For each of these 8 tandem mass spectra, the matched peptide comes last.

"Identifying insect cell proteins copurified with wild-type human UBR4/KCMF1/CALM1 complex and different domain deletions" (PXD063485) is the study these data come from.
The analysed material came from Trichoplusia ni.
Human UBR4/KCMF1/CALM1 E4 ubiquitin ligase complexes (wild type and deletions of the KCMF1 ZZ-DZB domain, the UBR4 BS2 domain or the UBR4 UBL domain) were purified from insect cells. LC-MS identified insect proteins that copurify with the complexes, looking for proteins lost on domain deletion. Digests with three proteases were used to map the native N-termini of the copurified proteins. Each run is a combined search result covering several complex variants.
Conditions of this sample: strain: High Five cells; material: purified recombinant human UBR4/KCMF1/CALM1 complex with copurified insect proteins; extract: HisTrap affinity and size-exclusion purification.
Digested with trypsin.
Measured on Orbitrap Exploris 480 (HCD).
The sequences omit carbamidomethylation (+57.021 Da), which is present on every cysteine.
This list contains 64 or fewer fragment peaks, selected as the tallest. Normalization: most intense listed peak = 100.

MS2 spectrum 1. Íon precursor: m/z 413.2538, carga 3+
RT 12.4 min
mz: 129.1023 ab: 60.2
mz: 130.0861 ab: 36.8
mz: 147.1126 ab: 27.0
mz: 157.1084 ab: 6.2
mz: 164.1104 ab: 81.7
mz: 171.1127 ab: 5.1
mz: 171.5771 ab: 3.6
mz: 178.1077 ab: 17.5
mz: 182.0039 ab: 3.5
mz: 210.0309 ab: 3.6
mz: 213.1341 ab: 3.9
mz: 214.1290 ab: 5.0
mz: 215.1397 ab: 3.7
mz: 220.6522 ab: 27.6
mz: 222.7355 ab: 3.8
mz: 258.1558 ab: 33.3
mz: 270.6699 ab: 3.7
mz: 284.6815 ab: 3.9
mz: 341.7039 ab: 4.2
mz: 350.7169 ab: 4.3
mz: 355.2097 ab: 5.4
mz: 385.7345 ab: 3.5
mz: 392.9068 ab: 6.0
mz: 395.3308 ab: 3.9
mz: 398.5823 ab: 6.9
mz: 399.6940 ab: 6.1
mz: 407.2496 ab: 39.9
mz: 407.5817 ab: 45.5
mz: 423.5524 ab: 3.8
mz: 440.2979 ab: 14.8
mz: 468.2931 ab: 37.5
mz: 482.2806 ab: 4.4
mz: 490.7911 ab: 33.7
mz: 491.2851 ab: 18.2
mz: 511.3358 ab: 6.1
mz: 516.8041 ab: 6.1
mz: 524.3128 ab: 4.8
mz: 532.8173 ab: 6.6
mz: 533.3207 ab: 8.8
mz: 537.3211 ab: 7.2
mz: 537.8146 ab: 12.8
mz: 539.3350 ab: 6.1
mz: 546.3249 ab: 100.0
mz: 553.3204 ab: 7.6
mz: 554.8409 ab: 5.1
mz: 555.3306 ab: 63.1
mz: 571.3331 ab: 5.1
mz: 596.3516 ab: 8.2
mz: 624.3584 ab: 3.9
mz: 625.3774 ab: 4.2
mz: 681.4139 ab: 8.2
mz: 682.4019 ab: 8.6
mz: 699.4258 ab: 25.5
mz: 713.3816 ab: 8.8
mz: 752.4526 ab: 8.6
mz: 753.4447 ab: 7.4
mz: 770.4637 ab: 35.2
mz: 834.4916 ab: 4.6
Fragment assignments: {"y1 +K": 147.1126, "y7": 699.4258, "y8 +A": 770.4637, "y8^2+": 385.7345, "b2 +RT": 258.1558, "b3 +P": 355.2097, "b3^2+": 178.1077, "b4 +I": 468.2931, "b5 +A": 539.3350, "b6 +G": 596.3516, "b10^2+": 482.2806, "b11^2+ +K": 546.3249, "y1-H2O": 129.1023, "y1-NH3": 130.0861, "y5-NH3^2+": 284.6815, "y6-NH3": 625.3774, "y7-NH3": 682.4019, "y7-NH3^2+": 341.7039, "y11-NH3^2+": 532.8173, "b11-H2O^2+": 537.3211, "b11-NH3^2+": 537.8146, "a4": 440.2979, "a5": 511.3358, "p-H2O^3+": 407.2496, "p-NH3^3+": 407.5817, "int(RG)": 214.1290, "y11-NH3^2+ 13C": 533.3207}
Rank 1: RTPIAGGPRGKK (prob. 99%)
Mods: none
Monoisotopic mass: 1236.7415 Da
Precursor error: -1.5 ppm
Explained intensity: 61%
Neutral mass: 1236.740 Da
Stretches of unproven order: R1-T2, G7-G10

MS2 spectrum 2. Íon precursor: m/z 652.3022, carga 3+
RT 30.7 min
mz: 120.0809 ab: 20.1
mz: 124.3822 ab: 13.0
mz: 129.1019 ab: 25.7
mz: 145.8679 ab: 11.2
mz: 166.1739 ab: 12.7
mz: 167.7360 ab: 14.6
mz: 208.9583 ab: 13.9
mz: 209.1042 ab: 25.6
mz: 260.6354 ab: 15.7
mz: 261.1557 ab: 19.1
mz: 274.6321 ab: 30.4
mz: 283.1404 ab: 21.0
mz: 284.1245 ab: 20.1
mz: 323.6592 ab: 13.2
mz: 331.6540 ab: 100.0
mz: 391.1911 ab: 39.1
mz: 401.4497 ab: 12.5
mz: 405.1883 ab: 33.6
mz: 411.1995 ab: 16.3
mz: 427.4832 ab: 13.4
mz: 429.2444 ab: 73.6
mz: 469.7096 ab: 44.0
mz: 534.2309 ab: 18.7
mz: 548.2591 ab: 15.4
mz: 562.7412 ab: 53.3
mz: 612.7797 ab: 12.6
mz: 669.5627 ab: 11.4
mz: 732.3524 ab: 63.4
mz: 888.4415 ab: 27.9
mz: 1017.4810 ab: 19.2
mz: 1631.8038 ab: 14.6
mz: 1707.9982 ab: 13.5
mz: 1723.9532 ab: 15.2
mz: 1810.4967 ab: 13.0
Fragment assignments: {"y2 +NK": 261.1557, "y4 +PA": 429.2444, "y7 +SSE": 732.3524, "y9 +GV": 888.4415, "y10 +E": 1017.4810, "b2 +HA": 209.1042, "b4 +TT": 411.1995, "b5 +H": 548.2591, "b5^2+": 274.6321, "b6^2+ +N": 331.6540, "b7^2+ +F": 405.1883, "b8^2+ +E": 469.7096, "b9^2+ +E": 534.2309, "b10^2+ +G": 562.7412, "y1-H2O": 129.1019, "int(PAN)": 283.1404, "immonium F": 120.0809}
Rank 1: HATTHNFEEGVSSEPANK (prob. 99%)
Mods: none
Monoisotopic mass: 1953.8817 Da
Precursor error: +1.6 ppm
Explained intensity: 70%
Neutral mass: 1953.885 Da
Stretches of unproven order: H1-A2, S12-E14, P15-A16, N17-K18

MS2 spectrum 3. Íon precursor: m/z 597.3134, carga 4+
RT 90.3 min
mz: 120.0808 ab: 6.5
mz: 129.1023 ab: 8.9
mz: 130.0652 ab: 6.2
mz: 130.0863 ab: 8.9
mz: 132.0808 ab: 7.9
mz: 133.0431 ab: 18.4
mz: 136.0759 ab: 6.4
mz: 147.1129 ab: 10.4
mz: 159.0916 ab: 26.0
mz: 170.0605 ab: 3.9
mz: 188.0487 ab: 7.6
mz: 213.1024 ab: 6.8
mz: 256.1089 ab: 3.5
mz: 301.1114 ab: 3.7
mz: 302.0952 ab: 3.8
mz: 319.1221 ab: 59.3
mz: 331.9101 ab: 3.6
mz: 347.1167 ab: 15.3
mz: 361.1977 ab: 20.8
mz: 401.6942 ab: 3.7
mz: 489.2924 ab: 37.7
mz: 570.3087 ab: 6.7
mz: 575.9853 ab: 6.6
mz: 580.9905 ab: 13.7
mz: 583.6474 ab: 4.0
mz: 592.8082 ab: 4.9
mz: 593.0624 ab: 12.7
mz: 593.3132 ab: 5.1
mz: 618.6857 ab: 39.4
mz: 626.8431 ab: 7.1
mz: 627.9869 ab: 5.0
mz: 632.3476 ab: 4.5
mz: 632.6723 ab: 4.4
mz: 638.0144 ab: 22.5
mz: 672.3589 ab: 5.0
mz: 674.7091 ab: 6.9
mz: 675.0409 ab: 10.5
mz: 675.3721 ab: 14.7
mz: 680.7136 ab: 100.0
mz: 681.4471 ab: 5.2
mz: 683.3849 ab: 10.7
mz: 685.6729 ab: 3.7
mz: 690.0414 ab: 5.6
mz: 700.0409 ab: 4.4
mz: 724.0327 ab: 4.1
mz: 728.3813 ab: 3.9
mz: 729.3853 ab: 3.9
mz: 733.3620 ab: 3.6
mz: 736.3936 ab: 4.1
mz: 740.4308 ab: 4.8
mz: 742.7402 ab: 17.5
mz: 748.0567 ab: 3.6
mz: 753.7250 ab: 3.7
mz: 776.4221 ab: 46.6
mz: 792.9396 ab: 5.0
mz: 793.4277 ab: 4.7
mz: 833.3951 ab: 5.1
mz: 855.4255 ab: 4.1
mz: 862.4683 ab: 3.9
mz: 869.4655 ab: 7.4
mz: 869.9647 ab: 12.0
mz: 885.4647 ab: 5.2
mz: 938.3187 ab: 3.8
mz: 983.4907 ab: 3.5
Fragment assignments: {"y1 +K": 147.1129, "y3 +WR": 489.2924, "y5 +ED": 733.3620, "y11^2+": 672.3589, "y12^2+ +Q": 736.3936, "y13^2+ +L": 792.9396, "y14^3+ +R": 580.9905, "y15^3+ +L": 618.6857, "y16^3+ +W": 680.7136, "y17^3+ +W": 742.7402, "b2 +CW": 347.1167, "b5^2+ +WLR": 401.6942, "y1-H2O": 129.1023, "y1-NH3": 130.0863, "y14-NH3^2+": 862.4683, "a1": 133.0431, "a2": 319.1221, "p-H2O^4+": 592.8082, "p-NH3^4+": 593.0624, "immonium W": 159.0916, "p-NH3^4+ 13C": 593.3132}
Rank 1: CWWLRLQGGQRLVEDWRK (prob. 99%)
Mods: only the fixed ones
Monoisotopic mass: 2385.2277 Da
Precursor error: -1.3 ppm
Explained intensity: 56%
Neutral mass: 2385.224 Da
Stretches of unproven order: G8-V13, E14-D15, W16-R17

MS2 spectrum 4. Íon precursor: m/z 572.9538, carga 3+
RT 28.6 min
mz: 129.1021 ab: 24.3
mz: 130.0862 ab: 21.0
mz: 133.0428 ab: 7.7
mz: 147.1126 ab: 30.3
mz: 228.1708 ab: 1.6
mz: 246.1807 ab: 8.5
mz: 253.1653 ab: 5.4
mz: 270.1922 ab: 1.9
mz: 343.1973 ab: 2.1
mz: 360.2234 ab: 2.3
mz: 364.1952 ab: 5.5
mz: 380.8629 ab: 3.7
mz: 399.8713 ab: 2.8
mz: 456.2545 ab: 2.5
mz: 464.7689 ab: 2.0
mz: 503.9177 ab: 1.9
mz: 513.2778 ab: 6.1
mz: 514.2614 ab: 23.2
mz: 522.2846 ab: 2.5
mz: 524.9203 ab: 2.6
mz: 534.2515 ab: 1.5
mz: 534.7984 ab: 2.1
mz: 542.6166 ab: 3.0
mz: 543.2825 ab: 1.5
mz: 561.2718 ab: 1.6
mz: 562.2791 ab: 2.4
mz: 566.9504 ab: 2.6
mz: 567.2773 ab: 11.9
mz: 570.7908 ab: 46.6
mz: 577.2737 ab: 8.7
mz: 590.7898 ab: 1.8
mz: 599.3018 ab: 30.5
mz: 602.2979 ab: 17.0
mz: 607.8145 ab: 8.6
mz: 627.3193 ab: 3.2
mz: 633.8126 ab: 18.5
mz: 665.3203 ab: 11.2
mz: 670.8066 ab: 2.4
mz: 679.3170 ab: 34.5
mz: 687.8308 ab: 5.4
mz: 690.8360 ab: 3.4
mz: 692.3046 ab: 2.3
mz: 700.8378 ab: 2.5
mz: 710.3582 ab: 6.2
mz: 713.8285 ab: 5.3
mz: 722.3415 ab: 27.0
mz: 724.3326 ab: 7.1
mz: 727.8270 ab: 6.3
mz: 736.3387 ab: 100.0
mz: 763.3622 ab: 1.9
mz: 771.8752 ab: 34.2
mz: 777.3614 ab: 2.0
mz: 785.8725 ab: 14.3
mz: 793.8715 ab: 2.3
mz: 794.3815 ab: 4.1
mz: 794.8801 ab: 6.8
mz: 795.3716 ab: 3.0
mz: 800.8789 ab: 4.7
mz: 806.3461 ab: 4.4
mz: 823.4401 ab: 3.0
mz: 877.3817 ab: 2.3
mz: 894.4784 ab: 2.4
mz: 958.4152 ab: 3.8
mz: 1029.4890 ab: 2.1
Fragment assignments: {"y1 +K": 147.1126, "y2 +V": 246.1807, "y3 +N": 360.2234, "y5 +GC": 577.2737, "y6 +D": 692.3046, "y7 +N": 806.3461, "y8 +A": 877.3817, "y11^2+ +GRL": 602.2979, "y13^2+ +ED": 724.3326, "b2 +LR": 270.1922, "b4 +ED": 514.2614, "b6^2+ +GR": 364.1952, "b8^2+ +LA": 456.2545, "b9^2+ +N": 513.2778, "b10^2+ +D": 570.7908, "b11^2+ +G": 599.3018, "b12^2+ +C": 679.3170, "b13^2+ +N": 736.3387, "b14^2+ +V": 785.8725, "y1-H2O": 129.1021, "y1-NH3": 130.0862, "y2-H2O": 228.1708, "y3-NH3": 343.1973, "y14-NH3^2+": 793.8715, "b2-NH3": 253.1653, "b6-NH3": 710.3582, "b7-NH3": 823.4401, "b8-NH3": 894.4784, "b10-NH3^2+": 562.2791, "b11-NH3^2+": 590.7898, "b12-NH3^2+": 670.8066, "b13-NH3^2+": 727.8270, "b14-NH3^2+": 777.3614, "p-H2O^3+": 566.9504, "p-NH3^3+": 567.2773, "immonium C(cam)": 133.0428}
Rank 1: LREDGRLANDGCNVK (prob. 99%)
Mods: only the fixed ones
Monoisotopic mass: 1715.8373 Da
Precursor error: +1.3 ppm
Explained intensity: 73%
Neutral mass: 1715.840 Da
Stretches of unproven order: L1-R2, E3-D4, G5-R6

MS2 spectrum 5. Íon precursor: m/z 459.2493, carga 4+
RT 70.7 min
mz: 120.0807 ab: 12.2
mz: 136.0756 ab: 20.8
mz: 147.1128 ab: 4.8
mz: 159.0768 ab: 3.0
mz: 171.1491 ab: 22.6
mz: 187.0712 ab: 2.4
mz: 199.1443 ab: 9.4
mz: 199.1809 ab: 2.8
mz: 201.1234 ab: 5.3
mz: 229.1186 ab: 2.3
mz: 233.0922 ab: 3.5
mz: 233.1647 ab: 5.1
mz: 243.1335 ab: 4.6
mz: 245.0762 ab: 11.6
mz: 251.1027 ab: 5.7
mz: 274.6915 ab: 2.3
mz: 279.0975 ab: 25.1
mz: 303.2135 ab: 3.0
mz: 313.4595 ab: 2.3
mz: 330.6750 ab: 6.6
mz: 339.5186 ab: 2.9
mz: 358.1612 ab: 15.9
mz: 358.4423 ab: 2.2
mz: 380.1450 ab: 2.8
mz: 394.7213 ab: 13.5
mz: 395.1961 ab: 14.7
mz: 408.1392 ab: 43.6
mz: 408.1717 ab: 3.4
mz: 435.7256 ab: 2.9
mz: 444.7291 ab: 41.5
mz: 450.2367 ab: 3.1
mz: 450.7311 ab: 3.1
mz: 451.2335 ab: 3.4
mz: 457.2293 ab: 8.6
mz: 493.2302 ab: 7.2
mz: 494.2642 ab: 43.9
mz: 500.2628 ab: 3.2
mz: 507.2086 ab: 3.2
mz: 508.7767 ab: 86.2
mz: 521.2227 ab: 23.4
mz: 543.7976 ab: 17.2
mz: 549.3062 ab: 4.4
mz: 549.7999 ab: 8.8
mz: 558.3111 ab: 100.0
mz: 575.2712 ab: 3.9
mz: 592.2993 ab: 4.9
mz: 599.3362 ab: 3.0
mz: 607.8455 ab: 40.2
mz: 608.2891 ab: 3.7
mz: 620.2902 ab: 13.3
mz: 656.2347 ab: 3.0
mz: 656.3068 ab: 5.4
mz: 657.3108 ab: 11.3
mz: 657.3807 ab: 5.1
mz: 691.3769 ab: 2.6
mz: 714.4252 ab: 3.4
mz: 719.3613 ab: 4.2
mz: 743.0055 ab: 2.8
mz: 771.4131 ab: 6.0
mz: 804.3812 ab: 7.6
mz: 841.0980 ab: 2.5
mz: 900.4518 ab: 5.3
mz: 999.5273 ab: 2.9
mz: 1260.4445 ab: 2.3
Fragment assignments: {"y1 +K": 147.1128, "y2 +R": 303.2135, "y6^2+": 394.7213, "y8^2+ +VE": 508.7767, "y8^3+": 339.5186, "y9^2+ +V": 558.3111, "y10^2+ +V": 607.8455, "y11^2+ +V": 657.3807, "b2 +YD": 279.0975, "b3 +E": 408.1392, "b4 +L": 521.2227, "b5 +V": 620.2902, "b6 +V": 719.3613, "y6-NH3": 771.4131, "y7-NH3": 900.4518, "y7-H2O^2+": 450.2367, "y7-NH3^2+": 450.7311, "y8-NH3": 999.5273, "y8-NH3^2+": 500.2628, "y9-H2O^2+": 549.3062, "y9-NH3^2+": 549.7999, "y10-NH3^2+": 599.3362, "a2": 251.1027, "a3": 380.1450, "a4": 493.2302, "a5": 592.2993, "int(VV-CO)": 171.1491, "int(VV)": 199.1443, "int(VE-CO)": 201.1234, "int(VE)": 229.1186, "int(EL)": 243.1335, "int(DE)": 245.0762, "int(DEL)": 358.1612, "int(DELV)": 457.2293, "immonium Y": 136.0756, "y7-NH3^2+ 13C": 451.2335}
Rank 1: YDELVVVVEAERERK (prob. 99%)
Mods: none
Monoisotopic mass: 1832.9632 Da
Precursor error: +2.6 ppm
Explained intensity: 71%
Neutral mass: 1832.968 Da
Stretches of unproven order: Y1-D2, V8-E9, A10-E13

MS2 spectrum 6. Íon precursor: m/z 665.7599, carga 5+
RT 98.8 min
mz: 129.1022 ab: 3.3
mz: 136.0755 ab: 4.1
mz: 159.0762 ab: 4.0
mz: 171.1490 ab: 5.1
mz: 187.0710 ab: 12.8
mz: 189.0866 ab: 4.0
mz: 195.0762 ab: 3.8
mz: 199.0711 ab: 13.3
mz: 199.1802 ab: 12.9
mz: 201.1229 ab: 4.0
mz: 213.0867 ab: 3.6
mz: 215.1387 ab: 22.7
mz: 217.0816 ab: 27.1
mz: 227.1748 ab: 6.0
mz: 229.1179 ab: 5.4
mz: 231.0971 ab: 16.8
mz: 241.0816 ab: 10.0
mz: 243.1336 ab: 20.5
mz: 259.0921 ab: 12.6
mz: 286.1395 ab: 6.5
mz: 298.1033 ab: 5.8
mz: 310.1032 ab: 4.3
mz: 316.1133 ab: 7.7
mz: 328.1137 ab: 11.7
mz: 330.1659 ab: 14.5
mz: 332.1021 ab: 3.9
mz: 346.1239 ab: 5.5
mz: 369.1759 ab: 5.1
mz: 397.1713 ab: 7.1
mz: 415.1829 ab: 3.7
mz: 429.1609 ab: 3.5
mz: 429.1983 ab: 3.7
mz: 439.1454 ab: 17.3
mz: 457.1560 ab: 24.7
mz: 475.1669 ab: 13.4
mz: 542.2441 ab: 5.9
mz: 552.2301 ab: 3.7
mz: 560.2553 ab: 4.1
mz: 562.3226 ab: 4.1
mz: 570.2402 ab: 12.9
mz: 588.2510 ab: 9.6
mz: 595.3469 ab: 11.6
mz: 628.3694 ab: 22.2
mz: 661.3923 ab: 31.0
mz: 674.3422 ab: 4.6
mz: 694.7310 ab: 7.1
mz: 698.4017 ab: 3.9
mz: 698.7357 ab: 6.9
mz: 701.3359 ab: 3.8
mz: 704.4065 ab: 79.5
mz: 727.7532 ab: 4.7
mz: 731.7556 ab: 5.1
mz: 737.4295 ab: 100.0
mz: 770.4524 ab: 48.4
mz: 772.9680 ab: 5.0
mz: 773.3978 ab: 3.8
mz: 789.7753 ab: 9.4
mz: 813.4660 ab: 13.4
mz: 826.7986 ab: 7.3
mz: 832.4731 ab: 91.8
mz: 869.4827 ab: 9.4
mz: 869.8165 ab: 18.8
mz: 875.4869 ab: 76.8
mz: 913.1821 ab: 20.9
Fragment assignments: {"y17^3+": 562.3226, "y18^3+ +V": 595.3469, "y19^3+ +V": 628.3694, "y20^3+ +V": 661.3923, "y21^3+ +E": 704.4065, "y22^3+ +V": 737.4295, "y23^3+ +V": 770.4524, "y24^3+ +E": 813.4660, "y25^3+ +G": 832.4731, "y26^3+ +E": 875.4869, "y27^3+ +I": 913.1821, "b2 +EE": 259.0921, "b3 +S": 346.1239, "b4 +E": 475.1669, "b5 +I": 588.2510, "b6 +I": 701.3359, "y1-H2O": 129.1022, "b2-H2O": 241.0816, "b3-H2O": 328.1137, "b4-H2O": 457.1560, "b5-H2O": 570.2402, "a2": 231.0971, "a5": 560.2553, "int(SA)": 159.0762, "int(EG)": 187.0710, "int(ES-CO)": 189.0866, "int(ES-H2O)": 199.0711, "int(II-CO)": 199.1802, "int(EV-CO)": 201.1229, "int(LT)": 215.1387, "int(ES)": 217.0816, "int(II)": 227.1748, "int(EV)": 229.1179, "int(EI)": 243.1336, "int(GEV)": 286.1395, "int(EGE-H2O)": 298.1033, "int(EGE)": 316.1133, "int(SEI)": 330.1659, "int(EGEV)": 415.1829, "int(IEGE)": 429.1983}
Rank 1: EESEIIEGEVVEVVVERSAGGGGARVGRLTLK (prob. 90%)
Mods: none
Monoisotopic mass: 3323.7685 Da
Precursor error: -1.6 ppm
Explained intensity: 84%
Neutral mass: 3323.763 Da
Stretches of unproven order: E16-K32

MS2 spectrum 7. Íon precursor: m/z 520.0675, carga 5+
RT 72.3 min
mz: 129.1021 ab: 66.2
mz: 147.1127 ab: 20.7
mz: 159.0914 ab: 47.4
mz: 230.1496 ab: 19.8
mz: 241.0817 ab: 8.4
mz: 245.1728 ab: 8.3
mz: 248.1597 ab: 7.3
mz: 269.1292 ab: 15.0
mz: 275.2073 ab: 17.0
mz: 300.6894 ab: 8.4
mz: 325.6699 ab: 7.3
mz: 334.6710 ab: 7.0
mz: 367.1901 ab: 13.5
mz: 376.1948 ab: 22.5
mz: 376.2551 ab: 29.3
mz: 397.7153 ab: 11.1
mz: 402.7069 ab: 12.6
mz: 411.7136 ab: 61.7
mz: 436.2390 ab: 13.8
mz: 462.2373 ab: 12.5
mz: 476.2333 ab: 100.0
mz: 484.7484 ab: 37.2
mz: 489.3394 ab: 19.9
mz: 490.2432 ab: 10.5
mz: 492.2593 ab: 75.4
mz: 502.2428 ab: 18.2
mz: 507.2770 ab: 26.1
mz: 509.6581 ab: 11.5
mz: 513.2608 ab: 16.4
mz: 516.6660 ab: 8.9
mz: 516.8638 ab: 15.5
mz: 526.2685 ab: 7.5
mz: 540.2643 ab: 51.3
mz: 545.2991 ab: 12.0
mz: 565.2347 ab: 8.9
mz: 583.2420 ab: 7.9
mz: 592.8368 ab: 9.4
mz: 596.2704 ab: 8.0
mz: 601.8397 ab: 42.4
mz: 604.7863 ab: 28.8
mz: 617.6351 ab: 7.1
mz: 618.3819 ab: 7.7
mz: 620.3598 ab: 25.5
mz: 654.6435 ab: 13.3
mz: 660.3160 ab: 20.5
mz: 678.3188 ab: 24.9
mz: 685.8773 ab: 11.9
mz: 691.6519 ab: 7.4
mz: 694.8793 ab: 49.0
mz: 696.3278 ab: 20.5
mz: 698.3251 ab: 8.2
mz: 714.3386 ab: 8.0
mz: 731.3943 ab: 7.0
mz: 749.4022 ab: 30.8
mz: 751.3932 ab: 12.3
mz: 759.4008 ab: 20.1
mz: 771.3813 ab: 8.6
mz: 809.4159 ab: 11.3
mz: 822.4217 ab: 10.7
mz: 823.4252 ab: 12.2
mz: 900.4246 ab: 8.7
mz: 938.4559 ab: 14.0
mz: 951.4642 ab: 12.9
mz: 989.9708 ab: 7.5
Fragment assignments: {"y1 +K": 147.1127, "y2 +K": 275.2073, "y3 +T": 376.2551, "y4 +L": 489.3394, "y4^2+": 245.1728, "y5 +E": 618.3819, "y9^2+": 545.2991, "y10^2+ +L": 601.8397, "y11^2+ +W": 694.8793, "y12^2+ +E": 759.4008, "y13^2+ +Q": 823.4252, "b4^2+": 269.1292, "b5^2+ +L": 325.6699, "b6^2+ +T": 376.1948, "b7 +A": 822.4217, "b7^2+": 411.7136, "b8 +E": 951.4642, "b8^2+": 476.2333, "b9^2+ +Q": 540.2643, "b10^2+ +E": 604.7863, "b16^2+": 989.9708, "b16^3+": 660.3160, "y1-H2O": 129.1021, "y5-H2O^2+": 300.6894, "y10-H2O^2+": 592.8368, "y11-H2O^2+": 685.8773, "b6-H2O^2+": 367.1901, "b7-H2O^2+": 402.7069, "b10-NH3^2+": 596.2704, "p-NH3^5+": 516.6660, "int(TK)": 230.1496, "immonium W": 159.0914, "p-NH3^5+ 13C": 516.8638}
Rank 1: HQRDLTAEQEWLREGEELTKK (prob. 99%)
Mods: none
Monoisotopic mass: 2595.3041 Da
Precursor error: -1.2 ppm
Explained intensity: 62%
Neutral mass: 2595.301 Da
Stretches of unproven order: H1-D4, R13-E16

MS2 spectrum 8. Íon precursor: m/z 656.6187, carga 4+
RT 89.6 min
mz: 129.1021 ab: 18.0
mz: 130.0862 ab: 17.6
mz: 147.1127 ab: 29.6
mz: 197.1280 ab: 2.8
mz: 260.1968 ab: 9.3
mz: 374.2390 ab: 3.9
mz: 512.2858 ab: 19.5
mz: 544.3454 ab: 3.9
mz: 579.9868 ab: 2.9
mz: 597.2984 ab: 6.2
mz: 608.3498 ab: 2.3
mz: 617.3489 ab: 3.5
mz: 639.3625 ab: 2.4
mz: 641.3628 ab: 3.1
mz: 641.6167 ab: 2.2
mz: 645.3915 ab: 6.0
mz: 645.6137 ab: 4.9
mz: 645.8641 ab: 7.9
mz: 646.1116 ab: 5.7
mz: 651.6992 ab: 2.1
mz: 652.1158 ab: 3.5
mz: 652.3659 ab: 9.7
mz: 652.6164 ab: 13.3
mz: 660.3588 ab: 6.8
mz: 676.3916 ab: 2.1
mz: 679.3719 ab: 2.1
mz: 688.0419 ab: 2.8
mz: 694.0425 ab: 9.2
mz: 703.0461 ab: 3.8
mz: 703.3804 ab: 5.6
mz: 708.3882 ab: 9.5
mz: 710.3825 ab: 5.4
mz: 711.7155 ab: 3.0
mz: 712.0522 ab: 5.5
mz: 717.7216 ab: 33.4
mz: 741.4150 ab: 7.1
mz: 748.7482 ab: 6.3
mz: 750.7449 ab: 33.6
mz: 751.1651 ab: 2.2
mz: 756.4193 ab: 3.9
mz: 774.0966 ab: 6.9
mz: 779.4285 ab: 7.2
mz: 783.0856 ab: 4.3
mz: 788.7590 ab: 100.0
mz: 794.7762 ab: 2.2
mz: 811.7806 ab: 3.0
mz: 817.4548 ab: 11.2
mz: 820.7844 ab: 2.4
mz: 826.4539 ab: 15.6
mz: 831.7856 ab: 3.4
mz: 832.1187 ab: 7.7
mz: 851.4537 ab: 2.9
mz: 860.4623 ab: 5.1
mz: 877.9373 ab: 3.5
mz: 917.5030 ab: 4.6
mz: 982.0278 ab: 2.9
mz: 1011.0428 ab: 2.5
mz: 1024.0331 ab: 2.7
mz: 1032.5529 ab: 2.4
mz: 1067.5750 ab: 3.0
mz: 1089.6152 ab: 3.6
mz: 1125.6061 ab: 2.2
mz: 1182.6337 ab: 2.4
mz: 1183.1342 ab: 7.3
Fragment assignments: {"y1 +K": 147.1127, "y2 +I": 260.1968, "y3 +N": 374.2390, "y5 +AV": 544.3454, "y6 +T": 645.3915, "y10": 1089.6152, "y18^3+": 676.3916, "b5": 597.2984, "b6 +I": 710.3825, "b13^3+": 512.2858, "b16^3+ +TTL": 617.3489, "b17^3+ +E": 660.3588, "b18^3+ +T": 694.0425, "b19^3+ +A": 717.7216, "b20^2+ +V": 1125.6061, "b20^3+": 750.7449, "b21^2+ +N": 1182.6337, "b21^3+": 788.7590, "b22^3+ +I": 826.4539, "y1-H2O": 129.1021, "y1-NH3": 130.0862, "y7-H2O": 756.4193, "b15-NH3^2+": 860.4623, "b19-NH3^2+": 1067.5750, "a2": 197.1280, "p-H2O^4+": 652.1158, "p-NH3^4+": 652.3659, "p-NH3^4+ 13C": 652.6164}
Rank 1: [Gln->pyro-Glu]-QLRSEILGQVRRDTTLETAVNIK (prob. 90%)
Mods: cyclisation to pyroglutamate on the N-terminus
Monoisotopic mass: 2622.4453 Da
Precursor error: +0.1 ppm
Explained intensity: 70%
Neutral mass: 2622.446 Da
Stretches of unproven order: Q1-E5, L7-D13, T14-L16